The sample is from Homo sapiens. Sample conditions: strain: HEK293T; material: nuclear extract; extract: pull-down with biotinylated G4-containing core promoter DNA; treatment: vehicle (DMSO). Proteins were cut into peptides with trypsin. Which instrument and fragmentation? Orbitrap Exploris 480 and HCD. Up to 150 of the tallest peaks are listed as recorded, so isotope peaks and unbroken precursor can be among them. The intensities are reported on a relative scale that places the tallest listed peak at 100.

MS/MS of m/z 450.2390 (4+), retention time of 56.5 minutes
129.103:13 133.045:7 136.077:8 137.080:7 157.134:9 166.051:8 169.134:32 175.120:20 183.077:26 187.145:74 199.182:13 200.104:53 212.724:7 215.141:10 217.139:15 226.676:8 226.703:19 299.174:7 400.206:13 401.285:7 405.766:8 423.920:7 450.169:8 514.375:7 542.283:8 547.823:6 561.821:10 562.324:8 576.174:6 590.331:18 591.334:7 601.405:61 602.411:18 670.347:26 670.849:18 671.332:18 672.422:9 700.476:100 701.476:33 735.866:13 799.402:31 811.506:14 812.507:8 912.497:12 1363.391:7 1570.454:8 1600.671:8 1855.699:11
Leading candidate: TILMC[Carbamidomethyl]GPLIKEETHR
Confidence in the match: high, 99%
Modifications: carbamidomethylation on C5
Theoretical neutral mass: 1796.9277 Da
Bond coverage: 8 of 14
Protein match: Proline-, glutamic acid- and leucine-rich protein 1 (PELP1, Q8IZL8)
Order not fixed by the main ion series: T1-I2, P7-L8, K10-H14
Ion assignments:
- 133.045: imm C(cam)
- 175.120: y1
- 187.145: a2
- 215.141: b2
- 400.206: y6 2+
- 561.821: y9 2+
- 562.324: y9 2+ 13C
- 590.331: y10 2+
- 670.347: y11 2+
- 670.849: y11 2+ 13C
- 735.866: y12 2+
- 799.402: y6
- 912.497: y7